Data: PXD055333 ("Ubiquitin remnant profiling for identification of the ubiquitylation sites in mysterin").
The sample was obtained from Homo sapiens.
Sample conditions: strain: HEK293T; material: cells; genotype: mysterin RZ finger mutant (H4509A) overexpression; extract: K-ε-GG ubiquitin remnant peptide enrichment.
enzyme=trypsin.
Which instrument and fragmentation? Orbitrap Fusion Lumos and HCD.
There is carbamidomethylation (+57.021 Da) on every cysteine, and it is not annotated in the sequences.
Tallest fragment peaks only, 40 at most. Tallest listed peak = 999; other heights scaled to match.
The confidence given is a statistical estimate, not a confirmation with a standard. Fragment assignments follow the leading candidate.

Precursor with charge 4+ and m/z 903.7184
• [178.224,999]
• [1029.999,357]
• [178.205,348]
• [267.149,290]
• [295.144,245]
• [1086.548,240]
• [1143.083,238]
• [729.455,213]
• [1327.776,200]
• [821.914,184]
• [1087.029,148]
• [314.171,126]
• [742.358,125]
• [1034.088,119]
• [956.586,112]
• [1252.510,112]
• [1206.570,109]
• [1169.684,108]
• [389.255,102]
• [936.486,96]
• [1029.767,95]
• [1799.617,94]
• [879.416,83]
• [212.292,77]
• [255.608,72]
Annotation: 389.255 y2 +K[+114.0429]K, 729.455 y5 +IQV, 956.586 y7 +NI, 1169.684 y9 +VN, 1327.776 y11 +GT, 295.144 b2 +FF, 267.149 a2
Match: FFVDGQWTHDPSEPIVTSQLGTVNNIIQVK[+114.0429]K
Conf.: low, 60%